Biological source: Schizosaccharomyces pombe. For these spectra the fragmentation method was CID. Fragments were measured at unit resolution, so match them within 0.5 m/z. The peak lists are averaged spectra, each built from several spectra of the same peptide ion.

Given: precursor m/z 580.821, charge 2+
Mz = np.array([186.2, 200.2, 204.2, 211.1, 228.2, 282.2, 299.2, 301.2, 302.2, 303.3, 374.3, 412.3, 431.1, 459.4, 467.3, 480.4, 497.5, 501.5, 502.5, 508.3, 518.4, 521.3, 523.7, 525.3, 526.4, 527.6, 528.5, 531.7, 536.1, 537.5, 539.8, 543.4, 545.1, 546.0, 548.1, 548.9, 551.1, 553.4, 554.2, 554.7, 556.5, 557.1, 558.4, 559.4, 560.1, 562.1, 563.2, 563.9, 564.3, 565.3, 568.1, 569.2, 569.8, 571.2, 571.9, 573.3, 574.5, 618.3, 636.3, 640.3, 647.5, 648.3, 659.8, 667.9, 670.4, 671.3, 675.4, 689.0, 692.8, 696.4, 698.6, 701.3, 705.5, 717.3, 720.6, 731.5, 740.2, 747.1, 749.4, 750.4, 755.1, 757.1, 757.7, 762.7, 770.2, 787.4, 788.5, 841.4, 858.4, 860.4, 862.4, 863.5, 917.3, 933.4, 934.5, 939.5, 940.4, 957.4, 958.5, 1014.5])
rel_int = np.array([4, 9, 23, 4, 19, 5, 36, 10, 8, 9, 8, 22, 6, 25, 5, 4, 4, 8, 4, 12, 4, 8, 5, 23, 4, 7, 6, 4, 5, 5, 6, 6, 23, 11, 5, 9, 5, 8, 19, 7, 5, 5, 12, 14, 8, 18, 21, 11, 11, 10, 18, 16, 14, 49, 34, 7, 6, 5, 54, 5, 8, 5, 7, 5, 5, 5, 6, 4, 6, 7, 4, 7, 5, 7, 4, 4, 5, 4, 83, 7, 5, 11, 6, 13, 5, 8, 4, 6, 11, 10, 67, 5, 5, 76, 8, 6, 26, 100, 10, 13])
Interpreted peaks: 186.2 y2-H2O+, 200.2 a2+, 204.2 y2+, 211.1 b2-NH3+, 228.2 b2+, 282.2 b3-NH3+, 299.2 b3+, 303.3 y3+, 374.3 y4+, 412.3 b4+, 508.3 b5-NH3+, 521.3 y5+, 525.3 b5+, 526.4 b5+ iso1, 571.9 parent-H2O++, 618.3 y6-H2O+, 636.3 y6+, 640.3 b6+, 749.4 y7+, 750.4 y7+ iso1, 787.4 b7+, 788.5 b7+ iso1, 841.4 b8-NH3+, 858.4 b8+, 862.4 y8+, 863.5 y8+ iso1, 933.4 y9+, 934.5 y9+ iso1, 939.5 b9-H2O+, 940.4 b9-NH3+, 957.4 b9+, 958.5 b9+ iso1, 1014.5 b10+
Possible sequences:
1. NLALLDM(+15.99)AVGK (confident, 99%)
Mods: oxidation on M7; Chemical formula: C50H89N13O16S; Monoisotopic mass: 1159.6271 Da; Matched intensity: 55%; Organism: Schizosaccharomyces pombe; Order taken from the database: N1-L2